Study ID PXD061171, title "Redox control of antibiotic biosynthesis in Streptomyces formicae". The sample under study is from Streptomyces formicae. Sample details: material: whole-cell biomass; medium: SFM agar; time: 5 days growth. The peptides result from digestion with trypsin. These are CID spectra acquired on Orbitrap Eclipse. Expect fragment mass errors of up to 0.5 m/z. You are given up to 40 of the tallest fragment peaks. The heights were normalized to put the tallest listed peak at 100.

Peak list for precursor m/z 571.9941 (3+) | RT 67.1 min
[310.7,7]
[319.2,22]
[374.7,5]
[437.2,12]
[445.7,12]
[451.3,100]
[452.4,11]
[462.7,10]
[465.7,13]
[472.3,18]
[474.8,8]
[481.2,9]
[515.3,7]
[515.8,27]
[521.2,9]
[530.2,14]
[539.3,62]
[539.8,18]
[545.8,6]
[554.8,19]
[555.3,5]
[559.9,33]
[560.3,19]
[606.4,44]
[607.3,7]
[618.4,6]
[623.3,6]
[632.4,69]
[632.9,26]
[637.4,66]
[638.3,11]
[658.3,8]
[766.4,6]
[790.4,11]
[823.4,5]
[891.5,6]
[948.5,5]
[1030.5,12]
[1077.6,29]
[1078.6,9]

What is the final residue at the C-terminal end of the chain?
K (lysine).

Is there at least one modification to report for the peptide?
Yes, modified as follows: a TMTpro tag on the N-terminus and a TMTpro tag on K10.

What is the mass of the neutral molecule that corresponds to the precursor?
1712.960 Da = 3 × (m/z − 1.00728).

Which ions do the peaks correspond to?
m/z 319.2: y2(2+)
m/z 437.2: b6-18(2+)
m/z 451.3: y1
m/z 452.4: y1 isotope
m/z 462.7: y5(2+)
m/z 465.7: b7-18(2+)
m/z 474.8: b7(2+)
m/z 539.3: b8(2+)
m/z 545.8: y7-18(2+)
m/z 554.8: y7(2+)
m/z 606.4: b3
m/z 607.3: b3 isotope
m/z 623.3: b9-18(2+)
m/z 632.4: b9(2+)
m/z 637.4: y2
m/z 638.3: y2 isotope
m/z 766.4: y3
m/z 790.4: b5
m/z 823.4: y4
m/z 891.5: b6
m/z 948.5: b7
m/z 1077.6: b8
m/z 1078.6: b8 isotope

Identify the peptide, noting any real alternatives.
{"[+304.2071]-TSLPSTGEWK[+304.2071]": "99%"}